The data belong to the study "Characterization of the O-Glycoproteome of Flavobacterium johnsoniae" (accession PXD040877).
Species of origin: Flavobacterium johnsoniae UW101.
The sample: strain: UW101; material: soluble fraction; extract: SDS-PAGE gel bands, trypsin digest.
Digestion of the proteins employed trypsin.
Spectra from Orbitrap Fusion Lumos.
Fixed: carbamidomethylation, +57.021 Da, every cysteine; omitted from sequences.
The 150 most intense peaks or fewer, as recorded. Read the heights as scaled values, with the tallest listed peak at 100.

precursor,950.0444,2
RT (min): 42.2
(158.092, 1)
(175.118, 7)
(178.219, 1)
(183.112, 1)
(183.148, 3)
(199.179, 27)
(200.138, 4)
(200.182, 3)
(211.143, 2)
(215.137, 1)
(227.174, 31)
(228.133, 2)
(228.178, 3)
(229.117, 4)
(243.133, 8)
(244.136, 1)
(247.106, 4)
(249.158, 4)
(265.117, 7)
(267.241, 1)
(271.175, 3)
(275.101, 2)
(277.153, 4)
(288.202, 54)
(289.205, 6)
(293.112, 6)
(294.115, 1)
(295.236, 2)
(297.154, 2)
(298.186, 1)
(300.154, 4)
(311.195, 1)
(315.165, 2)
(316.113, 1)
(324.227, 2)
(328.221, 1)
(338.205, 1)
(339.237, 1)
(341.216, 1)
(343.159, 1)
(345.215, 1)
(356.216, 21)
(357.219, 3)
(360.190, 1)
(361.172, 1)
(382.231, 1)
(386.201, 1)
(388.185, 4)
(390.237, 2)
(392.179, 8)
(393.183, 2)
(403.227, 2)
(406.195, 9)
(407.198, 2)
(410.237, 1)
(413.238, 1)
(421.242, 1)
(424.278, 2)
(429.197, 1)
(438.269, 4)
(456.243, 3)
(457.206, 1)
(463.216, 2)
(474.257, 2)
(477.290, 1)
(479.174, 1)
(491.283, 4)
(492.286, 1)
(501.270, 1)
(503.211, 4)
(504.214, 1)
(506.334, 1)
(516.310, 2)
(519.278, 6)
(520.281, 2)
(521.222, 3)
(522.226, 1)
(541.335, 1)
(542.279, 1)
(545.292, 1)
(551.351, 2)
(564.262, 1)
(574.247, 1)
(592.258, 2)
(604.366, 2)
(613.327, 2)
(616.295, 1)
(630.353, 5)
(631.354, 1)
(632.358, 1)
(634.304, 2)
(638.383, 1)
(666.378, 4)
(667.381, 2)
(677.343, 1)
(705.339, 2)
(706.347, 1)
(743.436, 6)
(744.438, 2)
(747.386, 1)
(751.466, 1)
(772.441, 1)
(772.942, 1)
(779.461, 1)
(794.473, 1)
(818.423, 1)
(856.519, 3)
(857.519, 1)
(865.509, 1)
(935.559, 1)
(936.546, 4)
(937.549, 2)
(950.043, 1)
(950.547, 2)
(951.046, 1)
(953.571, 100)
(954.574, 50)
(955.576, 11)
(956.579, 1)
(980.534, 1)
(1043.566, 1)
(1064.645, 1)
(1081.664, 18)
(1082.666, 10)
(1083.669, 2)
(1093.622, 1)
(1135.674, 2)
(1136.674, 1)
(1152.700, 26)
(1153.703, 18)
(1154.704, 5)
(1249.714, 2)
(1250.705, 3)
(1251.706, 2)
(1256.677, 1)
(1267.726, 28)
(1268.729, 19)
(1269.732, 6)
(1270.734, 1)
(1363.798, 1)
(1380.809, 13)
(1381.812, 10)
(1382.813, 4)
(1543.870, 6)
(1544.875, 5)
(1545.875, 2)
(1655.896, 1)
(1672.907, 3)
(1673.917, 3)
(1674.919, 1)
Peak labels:
175.12,y1+ +R
288.20,y2+ +L
403.23,y3+ +D
516.31,y4+ +L
630.35,y5+ +N
743.44,y6+ +L
856.52,y7+ +I
953.57,y8+ +P
477.29,y8++
1081.66,y9+ +K
541.34,y9++
1152.70,y10+ +A
1267.73,y11+ +D
1380.81,y12+ +L
1543.87,y13+ +Y
772.44,y13++
1672.91,y14+ +E
227.17,b2+ +LL
356.22,b3+ +E
519.28,b4+ +Y
747.39,b6+ +LD
818.42,b7+ +A
1043.57,b9+ +KP
158.09,y1-NH3+
271.18,y2-NH3+
386.20,y3-NH3+
613.33,y5-NH3+
935.56,y8-H2O+
936.55,y8-NH3+
1064.65,y9-NH3+
1135.67,y10-NH3+
1249.71,y11-H2O+
1250.71,y11-NH3+
1655.90,y14-NH3+
338.21,b3-H2O+
501.27,b4-H2O+
199.18,a2+
328.22,a3+
491.28,a4+
950.04,prec++
183.15,int PI-CO
200.14,int AK
211.14,int PI
215.14,int LE-CO
228.13,int LN
229.12,int LD
243.13,int LE
249.16,int YL-CO
265.12,int EY-CO
275.10,int EY-H2O
277.15,int YL
293.11,int EY
300.15,int LDA
315.17,int DAK
324.23,int PIL
339.24,int KPI
341.22,int ILN
343.16,int NLD
388.19,int LEY-H2O
392.18,int YLD
406.20,int LEY
438.27,int PILN
456.24,int LNLD
463.22,int YLDA
521.22,int EYLD
551.35,int PILNL
666.38,int PILNLD
200.18,a2+ 13C
228.18,b2+ 13C
244.14,int LE 13C
289.21,y2+ 13C
294.12,int EY 13C
357.22,b3+ 13C
393.18,int YLD 13C
407.20,int LEY 13C
492.29,a4+ 13C
520.28,b4+ 13C
522.23,int EYLD 13C
631.35,y5+ 13C
632.36,y5+ 13C2
667.38,int PILNLD 13C
744.44,y6+ 13C
772.94,y13++ 13C
857.52,y7+ 13C
937.55,y8-NH3+ 13C
950.55,prec++ 13C
951.05,prec++ 13C2
954.57,y8+ 13C
955.58,y8+ 13C2
956.58,y8+ 13C3
1082.67,y9+ 13C
1083.67,y9+ 13C2
1136.67,y10-NH3+ 13C
1153.70,y10+ 13C
1154.70,y10+ 13C2
1251.71,y11-NH3+ 13C
1268.73,y11+ 13C
1269.73,y11+ 13C2
1270.73,y11+ 13C3
1381.81,y12+ 13C
1382.81,y12+ 13C2
1544.88,y13+ 13C
1545.88,y13+ 13C2
1673.92,y14+ 13C
1674.92,y14+ 13C2
Plausible peptides:
  LLEYLDAKPILNLDLR | 0.99
Modified residues: none
Calculated mass: 1898.0877 Da
Error: -7.1 ppm
Matched intensity: 92%
Cleavages seen: 14 of 15
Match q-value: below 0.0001
Species: Flavobacterium johnsoniae